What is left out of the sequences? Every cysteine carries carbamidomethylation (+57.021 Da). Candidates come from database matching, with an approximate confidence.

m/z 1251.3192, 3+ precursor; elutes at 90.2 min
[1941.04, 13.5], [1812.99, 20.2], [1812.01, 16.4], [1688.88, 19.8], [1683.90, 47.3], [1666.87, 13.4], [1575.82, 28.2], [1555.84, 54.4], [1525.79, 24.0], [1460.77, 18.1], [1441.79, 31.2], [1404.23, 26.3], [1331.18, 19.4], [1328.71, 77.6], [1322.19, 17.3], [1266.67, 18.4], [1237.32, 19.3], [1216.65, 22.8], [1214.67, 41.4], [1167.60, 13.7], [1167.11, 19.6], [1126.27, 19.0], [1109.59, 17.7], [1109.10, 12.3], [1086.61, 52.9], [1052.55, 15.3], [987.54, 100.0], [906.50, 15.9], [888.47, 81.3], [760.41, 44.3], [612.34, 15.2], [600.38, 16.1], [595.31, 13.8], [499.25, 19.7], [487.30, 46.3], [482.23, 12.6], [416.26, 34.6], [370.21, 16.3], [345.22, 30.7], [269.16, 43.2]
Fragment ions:
- y3, 345.22
- y4, 416.26
- y5, 487.30
- y6, 600.38
- y7, 760.41
- y8, 888.47
- y9, 987.54
- y10, 1086.61
- y11, 1214.67
- y12, 1328.71
- y13, 1441.79
- y14, 1555.84
- y15, 1683.90
- y16++, 906.50
- y17, 1941.04
- y18++, 1052.55
- y19++, 1109.10
- y22++, 1266.67
- y24++, 1404.23
- y25++, 1460.77
- y27++, 1575.82
- y15-NH3, 1666.87
- y23-NH3++, 1322.19
- PK(carb) internal, 269.16
- PK(carb)T internal, 370.21
- PK(carb)TE internal, 499.25
- PK(carb)TEL internal, 612.34
Ranked matches: {"YGLPK(carb)TELFQTVDLYEKQNLNQVVQCIAALGR": "very likely"}
Formula: C167H267N45O51S
Intensity explained: 80%
Bonds covered: 21 of 31
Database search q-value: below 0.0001
Species: Dreissena polymorpha
Precursor neutral mass: 3750.936 Da
Order taken from the database: Y1-K5, T6-E7, F9-Q10, T11-D13, L30-R32

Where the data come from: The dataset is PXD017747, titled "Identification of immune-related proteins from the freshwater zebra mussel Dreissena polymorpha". Sample origin: Dreissena polymorpha. The sample was digested using trypsin. Note that the instrument was Q Exactive HF.